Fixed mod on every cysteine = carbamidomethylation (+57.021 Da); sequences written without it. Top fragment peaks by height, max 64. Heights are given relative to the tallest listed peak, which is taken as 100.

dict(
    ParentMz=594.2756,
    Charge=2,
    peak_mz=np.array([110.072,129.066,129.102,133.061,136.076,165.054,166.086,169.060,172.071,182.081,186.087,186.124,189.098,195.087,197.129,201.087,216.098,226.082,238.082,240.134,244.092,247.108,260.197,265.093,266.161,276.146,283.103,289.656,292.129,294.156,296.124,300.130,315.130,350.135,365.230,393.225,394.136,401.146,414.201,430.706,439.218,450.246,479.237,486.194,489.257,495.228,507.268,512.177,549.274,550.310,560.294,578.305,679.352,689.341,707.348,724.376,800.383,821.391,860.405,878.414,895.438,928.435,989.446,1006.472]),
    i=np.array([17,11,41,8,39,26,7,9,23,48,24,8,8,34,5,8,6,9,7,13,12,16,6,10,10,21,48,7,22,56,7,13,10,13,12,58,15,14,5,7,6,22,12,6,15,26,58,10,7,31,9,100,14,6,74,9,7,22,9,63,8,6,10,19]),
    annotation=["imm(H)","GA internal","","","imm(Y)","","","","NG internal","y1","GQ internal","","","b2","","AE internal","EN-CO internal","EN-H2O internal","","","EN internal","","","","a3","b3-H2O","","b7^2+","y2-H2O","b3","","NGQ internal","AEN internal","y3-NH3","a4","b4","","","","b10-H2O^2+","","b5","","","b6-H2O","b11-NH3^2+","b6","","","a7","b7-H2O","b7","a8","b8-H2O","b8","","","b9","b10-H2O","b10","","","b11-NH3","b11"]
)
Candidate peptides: {"HGVVGGAENGQY": "99%"}
Modified residues: none | Share of listed intensity explained: 74% | Bonds covered: 10 of 11 | From protein: Alkyldihydroxyacetonephosphate synthase (ads-1, O45218) | Residues: 421-432 | Order not fixed by the main ion series: H1-G2

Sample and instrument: Source species: Caenorhabditis elegans. Experimental condition: strain: syp-4::ha(ie29); gfp::cosa-1(meIs8); genotype: HA-tagged SYP-4, GFP-tagged COSA-1; material: meiotic nuclei from germline; time: young adult (48 hours after L1); medium: peptone-enriched nematode growth medium with E. coli OP50; treatment: bait: anti-HA antibody (SYP-4::HA); extract: anti-HA immunoprecipitation, in-gel digestion. The proteins underwent chymotrypsin digestion.